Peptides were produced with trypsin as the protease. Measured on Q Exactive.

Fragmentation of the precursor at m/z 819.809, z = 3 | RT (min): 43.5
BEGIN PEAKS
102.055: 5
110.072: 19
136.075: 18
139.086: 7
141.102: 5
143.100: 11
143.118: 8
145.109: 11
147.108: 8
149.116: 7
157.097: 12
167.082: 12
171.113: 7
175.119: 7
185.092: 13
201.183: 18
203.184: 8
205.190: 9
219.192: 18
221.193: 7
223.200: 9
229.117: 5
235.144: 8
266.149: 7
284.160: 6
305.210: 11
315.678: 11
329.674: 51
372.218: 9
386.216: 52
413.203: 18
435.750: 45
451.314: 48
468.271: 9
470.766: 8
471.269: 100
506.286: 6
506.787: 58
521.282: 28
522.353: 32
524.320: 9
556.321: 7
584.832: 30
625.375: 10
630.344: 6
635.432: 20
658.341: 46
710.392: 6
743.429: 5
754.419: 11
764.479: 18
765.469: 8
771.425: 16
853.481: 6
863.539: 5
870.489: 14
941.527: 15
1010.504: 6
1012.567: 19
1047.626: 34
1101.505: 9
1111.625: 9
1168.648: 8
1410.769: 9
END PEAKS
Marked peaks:
451.314: y1
522.353: y2
635.432: y3
764.479: y4
863.539: y5
1047.626: y7
524.320: y7++
521.282: b2
658.341: b3
329.674: b3++
771.425: b4
386.216: b4++
870.489: b5
435.750: b5++
941.527: b6
471.269: b6++
1012.567: b7
506.787: b7++
1111.625: b8
556.321: b8++
1168.648: b9
584.832: b9++
1410.769: b11
754.419: b12++
630.344: a3
743.429: a4
143.118: internal-VA-CO
157.097: internal-VG
167.082: internal-PS-H2O
171.113: internal-VA
185.092: internal-PS
229.117: internal-VE
266.149: internal-PSV-H2O
284.160: internal-PSV
413.203: internal-EPSV
102.055: Imm-E
110.072: Imm-H
305.210: cleaved tag
Best candidate: [+304.2054]-TDHIVAAVGLEPSVELAK[+304.2054] (confidence 0.99)
Mods: an iTRAQ 8-plex tag on the N-terminus and an iTRAQ 8-plex tag on K18 | Molecular formula: C96[13C]14H185N27[15N]2O33 | Calculated monoisotopic mass: 2456.4100 Da | Explained intensity: 77% | Backbone bonds with an ion: 15 of 17 | From protein: Apoptosis-inducing factor 1, mitochondrial (A0A1I9J7Y8) | Observed mass: 2456.405 Da